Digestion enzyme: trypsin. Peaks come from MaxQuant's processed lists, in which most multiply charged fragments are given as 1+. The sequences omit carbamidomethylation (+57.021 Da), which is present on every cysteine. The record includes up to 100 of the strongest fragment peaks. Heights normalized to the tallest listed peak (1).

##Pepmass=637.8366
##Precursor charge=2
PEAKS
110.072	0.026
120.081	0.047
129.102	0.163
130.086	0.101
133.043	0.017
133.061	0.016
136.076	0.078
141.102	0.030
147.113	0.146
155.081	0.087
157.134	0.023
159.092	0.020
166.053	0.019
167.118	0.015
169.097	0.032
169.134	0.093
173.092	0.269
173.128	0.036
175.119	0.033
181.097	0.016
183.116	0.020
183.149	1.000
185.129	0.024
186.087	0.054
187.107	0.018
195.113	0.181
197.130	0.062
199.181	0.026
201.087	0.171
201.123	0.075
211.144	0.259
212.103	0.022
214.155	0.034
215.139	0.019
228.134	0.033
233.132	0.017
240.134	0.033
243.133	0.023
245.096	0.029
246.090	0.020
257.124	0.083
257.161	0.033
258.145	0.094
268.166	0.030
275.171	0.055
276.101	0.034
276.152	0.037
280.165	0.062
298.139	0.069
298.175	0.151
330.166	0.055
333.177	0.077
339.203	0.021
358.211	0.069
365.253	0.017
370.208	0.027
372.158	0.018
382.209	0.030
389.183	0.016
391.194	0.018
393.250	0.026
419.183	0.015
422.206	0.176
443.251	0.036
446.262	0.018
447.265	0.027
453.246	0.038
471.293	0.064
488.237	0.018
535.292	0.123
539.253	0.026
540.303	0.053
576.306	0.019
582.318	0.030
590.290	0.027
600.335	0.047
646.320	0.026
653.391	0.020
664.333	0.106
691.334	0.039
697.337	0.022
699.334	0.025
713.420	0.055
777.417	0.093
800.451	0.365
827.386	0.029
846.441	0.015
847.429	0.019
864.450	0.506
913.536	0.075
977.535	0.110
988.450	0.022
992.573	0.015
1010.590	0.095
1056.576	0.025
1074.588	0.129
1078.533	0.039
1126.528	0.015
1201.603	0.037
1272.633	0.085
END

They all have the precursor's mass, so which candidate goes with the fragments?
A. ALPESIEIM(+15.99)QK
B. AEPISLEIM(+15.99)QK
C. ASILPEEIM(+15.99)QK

The answer is B. The counts of b and y ions that match are 8 for A, 11 for B and 5 for C.

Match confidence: high, 99%
Peak assignments: 129.102 (y_1-H2O); 130.086 (y_1-NH3); 147.113 (y_1); 173.092 (a_2); 201.087 (b_2); 257.161 (y_2-H2O); 258.145 (y_2-NH3); 275.171 (y_2); 280.165 (internal PIS-H2O); 298.139 (b_3); 298.175 (internal PIS); 330.166 (internal SLE); 358.211 (y_3-CH4SO); 389.183 (internal IM(+15.99)Q); 422.206 (y_3); 443.251 (internal ISLE); 471.293 (y_4-CH4SO); 535.292 (y_4); 540.303 (internal PISLE); 600.335 (y_5-CH4SO); 646.320 (y_5-H2O); 653.391 (internal PISLEI); 664.333 (y_5); 713.420 (y_6-CH4SO); 777.417 (y_6); 800.451 (y_7-CH4SO); 846.441 (y_7-H2O); 847.429 (y_7-NH3); 864.450 (y_7); 913.536 (y_8-CH4SO); 977.535 (y_8); 1010.590 (y_9-CH4SO); 1056.576 (y_9-H2O); 1074.588 (y_9)